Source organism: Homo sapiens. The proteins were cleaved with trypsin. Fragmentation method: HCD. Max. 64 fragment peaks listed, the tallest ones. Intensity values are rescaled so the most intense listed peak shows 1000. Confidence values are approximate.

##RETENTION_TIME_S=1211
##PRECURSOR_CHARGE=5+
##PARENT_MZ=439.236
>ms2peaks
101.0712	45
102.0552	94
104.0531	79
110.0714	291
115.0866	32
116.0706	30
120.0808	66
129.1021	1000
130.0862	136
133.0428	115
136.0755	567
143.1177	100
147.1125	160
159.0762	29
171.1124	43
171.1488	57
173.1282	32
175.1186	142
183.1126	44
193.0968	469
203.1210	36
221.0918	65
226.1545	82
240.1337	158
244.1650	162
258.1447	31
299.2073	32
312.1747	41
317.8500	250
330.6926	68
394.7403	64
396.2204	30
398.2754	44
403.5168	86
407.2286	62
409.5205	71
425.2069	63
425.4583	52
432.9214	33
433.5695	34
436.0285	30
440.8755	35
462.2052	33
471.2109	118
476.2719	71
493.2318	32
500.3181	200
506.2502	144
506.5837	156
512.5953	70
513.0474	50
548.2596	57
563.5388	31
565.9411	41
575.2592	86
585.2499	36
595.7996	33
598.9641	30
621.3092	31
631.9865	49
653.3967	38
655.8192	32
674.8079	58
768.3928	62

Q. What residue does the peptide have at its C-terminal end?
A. Lysine (K).

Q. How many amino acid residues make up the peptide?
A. Its length is 18 residues.

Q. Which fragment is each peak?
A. {"147.1125": "y1 +K", "330.6926": "y5²⁺", "394.7403": "y6²⁺ +K", "476.2719": "y7²⁺ +Y", "317.8500": "y7³⁺", "655.8192": "y10²⁺ +DED", "768.3928": "y12²⁺ +PK", "512.5953": "y12³⁺", "565.9411": "y13³⁺ +C[+57.0215]", "598.9641": "y14³⁺ +V", "631.9865": "y15³⁺ +V", "299.2073": "b3 +KAV", "398.2754": "b4 +V", "621.3092": "b11²⁺", "129.1021": "y1-H2O", "130.0862": "y1-NH3", "258.1447": "y2-NH3", "183.1126": "b2-NH3", "585.2499": "PKDED internal", "101.0712": "immonium Q", "102.0552": "immonium E", "133.0428": "immonium C(cam)", "136.0755": "immonium Y"}

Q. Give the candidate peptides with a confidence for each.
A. KAVVVC[+57.0215]PKDEDYKQRTQK
Match confidence: 99%

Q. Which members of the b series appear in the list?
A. b3, b4 and b11.